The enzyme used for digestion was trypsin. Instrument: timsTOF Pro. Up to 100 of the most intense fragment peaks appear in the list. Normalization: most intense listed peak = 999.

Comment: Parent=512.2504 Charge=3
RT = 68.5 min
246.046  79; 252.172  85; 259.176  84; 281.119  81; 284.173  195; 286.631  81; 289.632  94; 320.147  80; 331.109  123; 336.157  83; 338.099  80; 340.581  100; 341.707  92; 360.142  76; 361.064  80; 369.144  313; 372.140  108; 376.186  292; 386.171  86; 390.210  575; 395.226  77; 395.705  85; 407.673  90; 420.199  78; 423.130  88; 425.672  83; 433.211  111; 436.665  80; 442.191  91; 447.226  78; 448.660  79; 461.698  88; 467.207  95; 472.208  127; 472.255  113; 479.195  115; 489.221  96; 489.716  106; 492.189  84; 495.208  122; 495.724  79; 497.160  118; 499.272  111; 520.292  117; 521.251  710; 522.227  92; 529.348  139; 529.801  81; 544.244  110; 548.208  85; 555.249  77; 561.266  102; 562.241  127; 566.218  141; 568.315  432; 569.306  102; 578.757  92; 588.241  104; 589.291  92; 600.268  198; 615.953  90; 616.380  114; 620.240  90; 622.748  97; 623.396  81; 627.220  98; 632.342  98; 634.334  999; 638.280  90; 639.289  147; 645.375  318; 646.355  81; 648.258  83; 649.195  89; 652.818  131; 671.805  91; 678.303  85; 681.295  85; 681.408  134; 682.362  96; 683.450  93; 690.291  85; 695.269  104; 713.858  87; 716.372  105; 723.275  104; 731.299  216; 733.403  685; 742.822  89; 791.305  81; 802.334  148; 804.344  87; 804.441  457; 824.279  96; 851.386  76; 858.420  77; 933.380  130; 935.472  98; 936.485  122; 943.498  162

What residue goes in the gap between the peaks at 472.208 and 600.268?
A gap of 128.060 fits glutamine (Q), residue mass 128.059.

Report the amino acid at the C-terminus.
That is arginine (R).

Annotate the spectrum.
y(3)+ +QSR = 390.21 | y(4)+ +M = 521.25 | y(5)+ +L = 634.33 | y(6)+ +V = 733.40 | y(7)+ +A = 804.44 | y(8)+ +M = 935.47 | b(4)+ = 472.21 | b(5)+ +Q = 600.27 | b(6)+ +M = 731.30 | b(7)+ +A = 802.33 | y(6)-NH3+ = 716.37

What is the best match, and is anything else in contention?
- DVQEQMAVLMQSR (99%)

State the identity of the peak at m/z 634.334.
m/z 634.334, ion y(5)+, the last 5 residues (LMQSR), charge 1+.

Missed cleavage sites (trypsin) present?
Zero.